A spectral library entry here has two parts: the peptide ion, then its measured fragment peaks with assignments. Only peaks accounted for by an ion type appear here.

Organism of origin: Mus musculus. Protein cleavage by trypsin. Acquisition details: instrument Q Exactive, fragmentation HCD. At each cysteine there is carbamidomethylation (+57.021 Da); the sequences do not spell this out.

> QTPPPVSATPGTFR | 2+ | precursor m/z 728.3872
101.072 ... 171 [a(1)], 120.082 ... 339 [imm(F)], 155.082 ... 133 [internal-PG], 158.092 ... 139 [y(1)-NH3], 167.119 ... 119 [internal-PP-CO],
175.120 ... 857 [y(1)], 195.114 ... 250 [internal-PP], 212.104 ... 244 [b(2)-H2O], 230.115 ... 181 [b(2)], 294.184 ... 130 [internal-PPV],
391.236 ... 197 [internal-PPPV], 516.778 ... 233 [y(10)++], 565.306 ... 1000 [y(11)++], 577.313 ... 219 [y(5)], 613.832 ... 341 [y(12)++],
836.431 ... 508 [y(8)], 1032.554 ... 935 [y(10)], 1033.545 ... 354 [b(11)]
Match probability: 99%

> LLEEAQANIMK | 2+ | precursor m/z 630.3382
101.072 ... 45 [imm(Q)], 102.055 ... 56 [imm(E)], 104.054 ... 39 [imm(M)], 129.103 ... 113 [y(1)-H2O], 130.086 ... 62 [y(1)-NH3],
147.113 ... 135 [y(1)], 183.077 ... 29 [internal-EA-H2O], 186.088 ... 45 [internal-AN], 199.181 ... 1000 [a(2)], 200.103 ... 98 [internal-AQ],
200.140 ... 26 [internal-NI-CO], 201.086 ... 18 [internal-EA], 215.139 ... 107 [internal-LE-CO], 227.175 ... 327 [b(2)], 228.135 ... 30 [internal-NI],
231.098 ... 50 [internal-EE-CO], 241.082 ... 56 [internal-EE-H2O], 243.134 ... 130 [internal-LE], 259.093 ... 92 [internal-EE], 260.143 ... 28 [y(2)-H2O],
271.139 ... 22 [internal-AQA], 278.153 ... 145 [y(2)], 299.172 ... 57 [internal-ANI], 311.135 ... 40 [internal-EAQ-H2O], 312.118 ... 51 [internal-EEA-H2O],
314.146 ... 38 [internal-QAN], 328.224 ... 14 [a(3)], 329.146 ... 62 [internal-EAQ], 330.131 ... 29 [internal-EEA], 356.217 ... 54 [b(3)],
372.178 ... 33 [internal-LEE], 385.183 ... 45 [internal-AQAN], 391.238 ... 65 [y(3)], 400.181 ... 12 [internal-EAQA], 427.230 ... 18 [internal-QANI],
443.213 ... 20 [internal-LEEA], 458.189 ... 30 [internal-EEAQ], 488.254 ... 18 [y(4)-NH3], 505.281 ... 115 [y(4)], 556.295 ... 13 [b(5)],
576.319 ... 152 [y(5)], 687.354 ... 56 [y(6)-NH3], 704.378 ... 81 [y(6)], 775.413 ... 161 [y(7)], 869.436 ... 14 [b(8)],
886.437 ... 25 [y(8)-H2O], 887.422 ... 20 [y(8)-NH3], 904.457 ... 168 [y(8)], 1015.488 ... 52 [y(9)-H2O], 1016.475 ... 32 [y(9)-NH3],
1033.498 ... 266 [y(9)], 1146.590 ... 44 [y(10)]
Match probability: 99%

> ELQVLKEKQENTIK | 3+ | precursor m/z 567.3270
129.103 ... 1000 [y(1)-H2O], 130.087 ... 302 [y(1)-NH3], 147.114 ... 347 [y(1)], 215.140 ... 445 [a(2)], 225.124 ... 154 [b(2)-H2O],
242.188 ... 112 [y(2)-H2O], 260.198 ... 78 [y(2)], 353.183 ... 350 [b(3)-H2O], 371.194 ... 49 [b(3)], 495.262 ... 103 [y(8)++],
559.316 ... 53 [y(9)++], 559.817 ... 69 [y(9)++ isotope], 615.856 ... 90 [y(10)++], 665.392 ... 96 [y(11)++], 720.422 ... 55 [y(12)-H2O++],
720.915 ... 100 [y(12)-NH3++], 732.391 ... 107 [y(6)], 860.484 ... 96 [y(7)], 971.522 ... 77 [y(8)-H2O], 989.533 ... 123 [y(8)]
Match probability: 99%

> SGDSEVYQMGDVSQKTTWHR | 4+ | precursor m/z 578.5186
159.092 ... 125 [imm(W)], 175.120 ... 1000 [y(1)], 260.089 ... 166 [b(3)], 272.125 ... 143 [internal-GDV], 304.097 ... 180 [internal-MGD],
312.180 ... 205 [y(2)], 458.154 ... 274 [b(5)-H2O], 476.165 ... 223 [b(5)], 498.261 ... 289 [y(3)], 522.271 ... 194 [y(8)++],
557.223 ... 170 [b(6)-H2O], 563.287 ... 841 [y(9)-NH3++], 575.237 ... 242 [b(6)], 599.307 ... 245 [y(4)], 657.828 ... 226 [y(11)++],
700.359 ... 606 [y(5)], 723.358 ... 300 [y(12)++], 778.874 ... 215 [y(13)-NH3++], 828.448 ... 275 [y(6)], 956.515 ... 237 [y(7)],
1043.545 ... 496 [y(8)]
Match probability: 99%